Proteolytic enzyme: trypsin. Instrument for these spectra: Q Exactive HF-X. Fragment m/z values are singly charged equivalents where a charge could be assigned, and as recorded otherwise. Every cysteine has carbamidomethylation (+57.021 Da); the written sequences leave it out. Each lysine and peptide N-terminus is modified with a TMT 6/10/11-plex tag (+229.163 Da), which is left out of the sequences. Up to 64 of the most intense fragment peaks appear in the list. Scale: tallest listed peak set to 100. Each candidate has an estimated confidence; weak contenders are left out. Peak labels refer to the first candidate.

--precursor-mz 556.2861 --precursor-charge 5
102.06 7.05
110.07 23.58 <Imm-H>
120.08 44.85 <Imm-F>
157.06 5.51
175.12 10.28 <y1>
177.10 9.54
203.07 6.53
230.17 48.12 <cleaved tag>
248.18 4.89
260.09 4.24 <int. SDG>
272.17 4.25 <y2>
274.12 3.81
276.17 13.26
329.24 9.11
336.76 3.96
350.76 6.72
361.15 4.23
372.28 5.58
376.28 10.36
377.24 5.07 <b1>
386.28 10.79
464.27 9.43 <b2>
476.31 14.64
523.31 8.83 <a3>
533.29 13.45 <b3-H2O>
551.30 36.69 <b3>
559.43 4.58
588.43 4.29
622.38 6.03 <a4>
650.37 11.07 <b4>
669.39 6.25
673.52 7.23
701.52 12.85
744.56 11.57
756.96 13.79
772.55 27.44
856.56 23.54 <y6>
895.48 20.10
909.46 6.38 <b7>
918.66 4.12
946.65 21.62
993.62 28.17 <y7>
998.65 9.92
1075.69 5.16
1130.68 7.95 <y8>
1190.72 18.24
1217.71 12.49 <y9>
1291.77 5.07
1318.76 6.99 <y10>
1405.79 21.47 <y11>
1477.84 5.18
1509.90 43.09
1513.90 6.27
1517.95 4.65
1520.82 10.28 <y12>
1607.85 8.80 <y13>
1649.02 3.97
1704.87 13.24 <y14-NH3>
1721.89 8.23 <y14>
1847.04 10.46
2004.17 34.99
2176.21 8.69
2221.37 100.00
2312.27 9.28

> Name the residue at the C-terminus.
Arginine, symbol R.

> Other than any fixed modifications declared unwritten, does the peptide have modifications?
No, nothing to report.

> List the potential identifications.
FSSVSDGFNSDSTSHHGGKIPR (prob. 0.99)

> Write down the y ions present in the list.
y1, y2, y6, y7, y8, y9, y10, y11, y12, y13 and y14.

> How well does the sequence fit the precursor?
The mass error is +0.2 ppm, as the calculated m/z is 556.2860.

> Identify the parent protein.
Mediator of RNA polymerase II transcription subunit 13 (MED13, Q9UHV7), residues 348 to 369.